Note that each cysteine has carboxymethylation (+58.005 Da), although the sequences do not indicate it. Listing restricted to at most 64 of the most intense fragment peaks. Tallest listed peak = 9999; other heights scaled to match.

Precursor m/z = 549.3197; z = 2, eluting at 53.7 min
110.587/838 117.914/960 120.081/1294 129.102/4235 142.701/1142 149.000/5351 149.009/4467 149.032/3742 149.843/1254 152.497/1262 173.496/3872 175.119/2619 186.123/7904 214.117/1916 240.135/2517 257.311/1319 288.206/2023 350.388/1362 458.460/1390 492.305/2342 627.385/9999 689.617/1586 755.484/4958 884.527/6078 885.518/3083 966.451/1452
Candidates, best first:
1) NVEKPLELR, probability 0.99
Modified residues: none | Elemental formula: C48H84N14O15 | Mass error: +0.7 ppm | Bonds covered: 6 of 8 | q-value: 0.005 | Neutral mass: 1096.625 Da
Fragment matches:
175.119,y1
288.206,y2
627.385,y5
755.484,y6
884.527,y7
492.305,y8(2+)
214.117,b2
186.123,a2

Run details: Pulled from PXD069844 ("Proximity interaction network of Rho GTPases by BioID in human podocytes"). Sample organism: Homo sapiens. Experimental condition: material: immortalized podocytes, streptavidin pulldown. Proteins were cut into peptides with trypsin. Instrument: Orbitrap Fusion.